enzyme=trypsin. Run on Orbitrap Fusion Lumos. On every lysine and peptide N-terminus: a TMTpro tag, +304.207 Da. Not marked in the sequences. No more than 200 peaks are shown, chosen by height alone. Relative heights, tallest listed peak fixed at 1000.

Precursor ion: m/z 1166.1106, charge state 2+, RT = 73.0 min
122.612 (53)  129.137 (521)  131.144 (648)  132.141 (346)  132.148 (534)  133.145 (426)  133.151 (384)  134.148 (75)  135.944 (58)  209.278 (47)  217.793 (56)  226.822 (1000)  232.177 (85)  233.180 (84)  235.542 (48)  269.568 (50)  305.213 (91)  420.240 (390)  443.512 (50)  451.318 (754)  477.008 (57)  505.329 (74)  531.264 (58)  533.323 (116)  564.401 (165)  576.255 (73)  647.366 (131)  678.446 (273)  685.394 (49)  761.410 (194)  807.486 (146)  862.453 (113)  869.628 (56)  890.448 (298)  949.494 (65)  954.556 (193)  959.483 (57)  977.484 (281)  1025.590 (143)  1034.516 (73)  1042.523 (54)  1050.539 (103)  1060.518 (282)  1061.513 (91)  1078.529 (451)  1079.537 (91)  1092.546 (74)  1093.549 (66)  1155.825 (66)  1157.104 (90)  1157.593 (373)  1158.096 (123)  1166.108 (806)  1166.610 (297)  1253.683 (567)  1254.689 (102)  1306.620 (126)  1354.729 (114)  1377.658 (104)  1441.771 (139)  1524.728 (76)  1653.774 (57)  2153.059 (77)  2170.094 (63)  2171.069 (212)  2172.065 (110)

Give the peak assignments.
451.318 -> y1 +K, 564.401 -> y2 +I, 678.446 -> y3 +N, 807.486 -> y4 +E, 954.556 -> y5 +F, 1025.590 -> y6 +A, 1253.683 -> y8 +PM, 1354.729 -> y9 +T, 1441.771 -> y10 +S, 420.240 -> b1 +D, 533.323 -> b2 +L, 647.366 -> b3 +N, 761.410 -> b4 +N, 890.448 -> b5 +E, 977.484 -> b6 +S, 1078.529 -> b7 +T, 1306.620 -> b9 +PM, 1377.658 -> b10 +A, 1524.728 -> b11 +F, 1653.774 -> b12 +E, 1060.518 -> b7-H2O, 505.329 -> a2, 862.453 -> a5, 949.494 -> a6, 1050.539 -> a7, 1157.104 -> parent-H2O^2+, 1157.593 -> parent-NH3^2+, 1166.108 -> parent^2+, 305.213 -> whole tag, 129.137 -> reporter, 131.144 -> reporter, 132.141 -> reporter, 132.148 -> reporter, 133.145 -> reporter, 133.151 -> reporter, 134.148 -> reporter, 1061.513 -> b7-H2O isotope, 1079.537 -> b7 isotope, 1158.096 -> parent-NH3^2+ isotope, 1166.610 -> parent^2+ isotope, 1254.689 -> y8 isotope

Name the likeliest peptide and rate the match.
DLNNESTPMAFENIK
Assignment confidence: secure, 99%
Not ruled out: none close

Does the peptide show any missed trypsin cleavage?
No site was missed.